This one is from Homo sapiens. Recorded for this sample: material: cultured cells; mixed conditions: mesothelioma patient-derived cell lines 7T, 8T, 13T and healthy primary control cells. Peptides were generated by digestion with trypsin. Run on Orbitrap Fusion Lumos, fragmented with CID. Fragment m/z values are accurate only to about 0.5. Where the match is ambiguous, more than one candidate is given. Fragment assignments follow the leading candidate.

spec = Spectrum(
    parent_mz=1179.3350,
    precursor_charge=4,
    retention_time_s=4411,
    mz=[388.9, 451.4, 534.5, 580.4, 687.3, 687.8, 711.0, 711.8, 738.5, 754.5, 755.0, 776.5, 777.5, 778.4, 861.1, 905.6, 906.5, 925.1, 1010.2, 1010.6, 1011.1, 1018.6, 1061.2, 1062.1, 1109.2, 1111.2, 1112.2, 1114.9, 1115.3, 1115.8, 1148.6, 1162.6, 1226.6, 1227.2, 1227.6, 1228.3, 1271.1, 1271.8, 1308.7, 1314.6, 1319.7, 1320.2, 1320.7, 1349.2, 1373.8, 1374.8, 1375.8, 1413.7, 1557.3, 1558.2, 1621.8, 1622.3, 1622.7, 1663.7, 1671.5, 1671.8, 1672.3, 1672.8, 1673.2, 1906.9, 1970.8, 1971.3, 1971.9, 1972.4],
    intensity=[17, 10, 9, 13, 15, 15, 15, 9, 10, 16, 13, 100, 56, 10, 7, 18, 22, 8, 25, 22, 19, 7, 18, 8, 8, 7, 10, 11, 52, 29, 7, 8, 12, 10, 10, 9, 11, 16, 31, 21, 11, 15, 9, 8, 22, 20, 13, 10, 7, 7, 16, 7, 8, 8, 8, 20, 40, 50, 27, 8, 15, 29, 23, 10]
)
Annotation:
- 776.5: y4
- 777.5: y4 iso1
- 1010.2: b14++
- 1373.8: y9
- 1374.8: y9 iso1
- 905.6: y5
- 388.9: y4++
- 754.5: b9++
- 687.3: y9++
- 711.0: b8++
- 580.4: y2
- 1226.6: b18++
- 451.4: y1
- 925.1: b12++
- 1671.5: b26++
- 1111.2: b16++
- 1018.6: y6
Possible sequences:
- [+304.2071]-EVTK[+304.2071]GPAESPDEGITTTEGEGEC[+57.0215]EQTPEELEPVEK[+304.2071] | 0.90
Monoisotopic mass: 4713.3160 Da
Bonds covered: 12 of 34
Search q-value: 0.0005
Protein: Microtubule-associated protein 1B (MAP1B, P46821)